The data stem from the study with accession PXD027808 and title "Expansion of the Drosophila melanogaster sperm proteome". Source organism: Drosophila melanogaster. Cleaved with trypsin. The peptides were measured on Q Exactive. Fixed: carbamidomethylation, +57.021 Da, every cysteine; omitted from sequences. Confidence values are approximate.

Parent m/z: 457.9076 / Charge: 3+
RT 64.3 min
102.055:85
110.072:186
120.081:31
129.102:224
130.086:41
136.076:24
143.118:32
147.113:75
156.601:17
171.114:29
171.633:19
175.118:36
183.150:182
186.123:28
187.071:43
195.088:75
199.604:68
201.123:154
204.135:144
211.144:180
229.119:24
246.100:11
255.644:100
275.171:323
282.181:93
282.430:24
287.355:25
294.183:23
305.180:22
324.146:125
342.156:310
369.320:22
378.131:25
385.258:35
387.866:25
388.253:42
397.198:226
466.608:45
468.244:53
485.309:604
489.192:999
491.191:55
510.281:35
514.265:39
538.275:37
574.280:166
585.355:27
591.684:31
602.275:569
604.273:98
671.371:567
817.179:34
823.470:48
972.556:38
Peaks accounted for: 147.113 is y1 +K, 204.135 is y2 +G, 275.171 is y3 +A, 388.253 is y4 +L, 485.309 is y5 +P, 671.371 is y7 +GE, 195.088 is b2 +HG, 342.156 is b3 +F, 489.192 is b4 +M[+15.9949], 602.275 is b5 +L, 129.102 is y1-H2O, 130.086 is y1-NH3, 186.123 is y2-H2O, 324.146 is b3-H2O, 538.275 is b5-CH4SO, 574.280 is a5, 183.150 is internal PL-CO, 187.071 is internal GE, 211.144 is internal PL, 282.181 is internal PLA, 102.055 is immonium E, 110.072 is immonium H, 120.081 is immonium F
Suggested sequence: HGFM[+15.9949]LVGEPLAGK
Conf.: 0.99
PTMs: oxidation on M4 | Formula: C62H98N16O17S | Calculated monoisotopic mass: 1370.7017 Da | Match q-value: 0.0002 | Residues whose order the peaks leave open: H1-G2, G7-E8